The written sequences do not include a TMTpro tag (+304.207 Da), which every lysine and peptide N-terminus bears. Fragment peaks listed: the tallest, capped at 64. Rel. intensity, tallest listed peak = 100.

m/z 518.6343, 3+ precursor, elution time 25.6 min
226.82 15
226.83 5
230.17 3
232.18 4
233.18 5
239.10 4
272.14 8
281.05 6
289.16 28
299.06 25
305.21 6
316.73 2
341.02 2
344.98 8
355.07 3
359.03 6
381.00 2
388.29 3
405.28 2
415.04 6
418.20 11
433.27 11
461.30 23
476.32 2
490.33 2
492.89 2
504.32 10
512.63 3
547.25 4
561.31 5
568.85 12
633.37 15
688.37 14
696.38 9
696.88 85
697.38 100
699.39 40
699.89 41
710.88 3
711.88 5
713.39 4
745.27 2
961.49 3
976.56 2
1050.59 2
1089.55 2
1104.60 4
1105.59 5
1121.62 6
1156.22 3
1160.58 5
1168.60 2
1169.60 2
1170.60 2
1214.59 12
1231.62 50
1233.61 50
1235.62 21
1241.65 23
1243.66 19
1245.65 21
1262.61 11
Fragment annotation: 289.16 is y2, 633.37 is b6 2+, 568.85 is b5 2+, 418.20 is y3, 433.27 is b1, 504.32 is b4 2+, 272.14 is y2-NH3, 1121.62 is y7, 305.21 is whole tag, 561.31 is y7 2+, 1105.59 is y7-NH3 isotope, 547.25 is y4, 1104.60 is y7-NH3, 512.63 is precursor-H2O 3+, 405.28 is a1, 1050.59 is y6, 476.32 is a2
Best hit: QAAKEENR (99%)
Mods: only the fixed ones; Molecular formula: C53[13C]14H114N16[15N]4O21; Calculated monoisotopic mass: 1552.8818 Da; Error: -0.5 ppm; Share of listed intensity explained: 17%; Cleavages seen: 5 of 7; Species: Bdellovibrio bacteriovorus; Order not shown by the fragments: A3-K4, N7-R8

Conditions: Sample organism: Bdellovibrio bacteriovorus HD100. Conditions of this sample: strain: HD100 and K-12 MG1655; material: cell pellet; genotype: wild type; medium: Ca/HEPES buffer. For digestion, trypsin was used. The instrument was Orbitrap Fusion Lumos.